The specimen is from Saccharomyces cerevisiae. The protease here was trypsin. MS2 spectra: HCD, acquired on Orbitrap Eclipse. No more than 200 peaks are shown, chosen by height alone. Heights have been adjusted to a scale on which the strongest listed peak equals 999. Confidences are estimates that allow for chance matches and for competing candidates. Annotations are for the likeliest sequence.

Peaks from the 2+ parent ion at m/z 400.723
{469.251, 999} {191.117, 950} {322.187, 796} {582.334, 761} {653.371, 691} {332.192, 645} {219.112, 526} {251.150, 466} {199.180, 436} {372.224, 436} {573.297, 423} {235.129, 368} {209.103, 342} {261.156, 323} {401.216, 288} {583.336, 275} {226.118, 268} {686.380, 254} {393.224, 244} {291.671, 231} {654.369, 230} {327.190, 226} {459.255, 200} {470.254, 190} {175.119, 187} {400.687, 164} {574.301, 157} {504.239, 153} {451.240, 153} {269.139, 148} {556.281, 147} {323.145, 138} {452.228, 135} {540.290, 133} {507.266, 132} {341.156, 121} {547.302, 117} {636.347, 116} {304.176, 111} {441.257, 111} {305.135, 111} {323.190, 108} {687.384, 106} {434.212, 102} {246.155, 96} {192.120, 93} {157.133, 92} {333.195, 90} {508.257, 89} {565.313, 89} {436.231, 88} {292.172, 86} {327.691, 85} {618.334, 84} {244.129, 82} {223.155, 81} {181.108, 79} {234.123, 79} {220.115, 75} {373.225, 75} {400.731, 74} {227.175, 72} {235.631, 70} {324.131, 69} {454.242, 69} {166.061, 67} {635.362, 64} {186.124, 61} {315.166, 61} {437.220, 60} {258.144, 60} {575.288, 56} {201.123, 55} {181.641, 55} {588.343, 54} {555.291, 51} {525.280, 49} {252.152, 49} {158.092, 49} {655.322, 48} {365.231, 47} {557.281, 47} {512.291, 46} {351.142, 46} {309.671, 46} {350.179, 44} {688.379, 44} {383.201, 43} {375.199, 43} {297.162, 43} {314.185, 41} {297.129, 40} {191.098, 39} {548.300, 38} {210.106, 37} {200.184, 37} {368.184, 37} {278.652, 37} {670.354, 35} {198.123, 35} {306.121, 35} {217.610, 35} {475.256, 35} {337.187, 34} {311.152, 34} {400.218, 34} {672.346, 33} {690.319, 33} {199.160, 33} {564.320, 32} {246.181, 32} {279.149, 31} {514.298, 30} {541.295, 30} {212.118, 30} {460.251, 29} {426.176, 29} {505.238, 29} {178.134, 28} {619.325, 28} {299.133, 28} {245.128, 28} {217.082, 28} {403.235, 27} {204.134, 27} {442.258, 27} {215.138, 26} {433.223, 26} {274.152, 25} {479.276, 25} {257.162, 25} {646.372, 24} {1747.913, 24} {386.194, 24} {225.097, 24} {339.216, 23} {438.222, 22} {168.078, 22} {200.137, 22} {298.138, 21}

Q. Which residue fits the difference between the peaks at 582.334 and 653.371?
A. Difference 71.037, in line with alanine (A) (residue mass 71.037).

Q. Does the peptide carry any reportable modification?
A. None to report.

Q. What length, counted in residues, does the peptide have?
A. A total of 7 residues.

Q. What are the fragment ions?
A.
internal HA-CO	181.108
a2	191.117
a2 M+1	192.120
internal HA	209.103
internal HA M+1	210.106
b2	219.112
b2 M+1	220.115
internal LH-CO	223.155
b4(2+)	235.129
b4(2+) M+1	235.631
y2-NH3	244.129
internal LH	251.150
internal LH M+1	252.152
y2	261.156
y5(2+)	291.671
y5(2+) M+1	292.172
b3-H2O	314.185
y3-NH3	315.166
internal ALH	322.187
internal HAN	323.145
internal ALH M+1	323.190
y6(2+)	327.190
y6(2+) M+1	327.691
b3	332.192
b3 M+1	333.195
internal ALHA	393.224
internal LHAN	436.231
a4	441.257
a4 M+1	442.258
b4-H2O	451.240
y4-NH3	452.228
b4	469.251
b4 M+1	470.254
b5	540.290
b5 M+1	541.295
y5-NH3	565.313
y5	582.334
y5 M+1	583.336
y6-NH3	636.347
y6	653.371
y6 M+1	654.369

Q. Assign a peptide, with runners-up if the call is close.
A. FALHANK
How sure: 0.98

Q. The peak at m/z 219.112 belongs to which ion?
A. The peak at m/z 219.112 comes from b2, that is, the first 2 residues (FA), charge 1+.

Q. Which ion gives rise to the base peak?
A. The ion at m/z 469.251 is b4, corresponding to the first 4 residues (FALH), charge 1+.